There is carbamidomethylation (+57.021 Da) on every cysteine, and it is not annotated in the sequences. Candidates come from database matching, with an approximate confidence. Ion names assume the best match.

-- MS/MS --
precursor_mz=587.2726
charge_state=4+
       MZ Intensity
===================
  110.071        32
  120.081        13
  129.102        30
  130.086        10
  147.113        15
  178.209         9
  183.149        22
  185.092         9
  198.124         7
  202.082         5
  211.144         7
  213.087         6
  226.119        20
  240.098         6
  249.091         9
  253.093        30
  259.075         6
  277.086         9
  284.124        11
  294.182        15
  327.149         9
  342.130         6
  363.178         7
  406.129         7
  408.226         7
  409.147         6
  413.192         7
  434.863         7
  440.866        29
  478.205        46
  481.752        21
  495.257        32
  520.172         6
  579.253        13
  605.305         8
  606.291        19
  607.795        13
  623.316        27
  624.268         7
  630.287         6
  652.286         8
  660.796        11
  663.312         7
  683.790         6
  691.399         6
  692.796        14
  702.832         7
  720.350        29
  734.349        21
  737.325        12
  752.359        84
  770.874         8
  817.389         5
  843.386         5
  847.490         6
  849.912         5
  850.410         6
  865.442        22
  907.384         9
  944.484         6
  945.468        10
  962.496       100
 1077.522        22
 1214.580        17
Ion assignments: H immonium = 110.071; F immonium = 120.081; y1-H2O = 129.102; y1-NH3 = 130.086; y1 = 147.113; internal PI-CO = 183.149; internal PQ-CO = 198.124; internal SN = 202.082; internal PI = 211.144; b2-CH4SO = 213.087; internal PQ = 226.119; a2 = 249.091; internal HD = 253.093; b2-H2O = 259.075; b2 = 277.086; y2 = 294.182; b3-CH4SO = 342.130; internal PQH = 363.178; b3 = 406.129; y3 = 408.226; internal PQHD = 478.205; y8^2+ = 481.752; y4 = 495.257; b4 = 520.172; y5-H2O = 605.305; y5-NH3 = 606.291; y10^2+ = 607.795; y5 = 623.316; y11-NH3^2+ = 663.312; b12-H2O^2+ = 683.790; b12^2+ = 692.796; y12^2+ = 720.350; y6-H2O = 734.349; y6 = 752.359; y13^2+ = 770.874; b8-CH4SO = 843.386; y15^2+ = 849.912; y15^2+ 13C = 850.410; y7 = 865.442; b8 = 907.384; y8-H2O = 944.484; y8-NH3 = 945.468; y8 = 962.496; y9 = 1077.522; y10 = 1214.580
Ranking: {"M(ox)EENKSATPQHDPIEQSNFK": 0.99}
Modifications: oxidation on M1
Elemental formula: C98H152N28O37S
Mass error: +0.8 ppm
Bond coverage: 16 of 19
Measured neutral mass: 2345.061 Da

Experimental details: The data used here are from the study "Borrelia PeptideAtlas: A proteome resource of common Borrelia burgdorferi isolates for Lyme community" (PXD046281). Biological source: Borreliella burgdorferi. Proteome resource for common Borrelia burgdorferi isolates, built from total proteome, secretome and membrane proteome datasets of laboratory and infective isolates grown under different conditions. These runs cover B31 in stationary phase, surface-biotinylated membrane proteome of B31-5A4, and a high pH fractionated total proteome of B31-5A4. Experimental condition: run type: fraction series; strain: B31-5A4; extract: total proteome, high pH reversed-phase fractionation; fraction: fraction 9.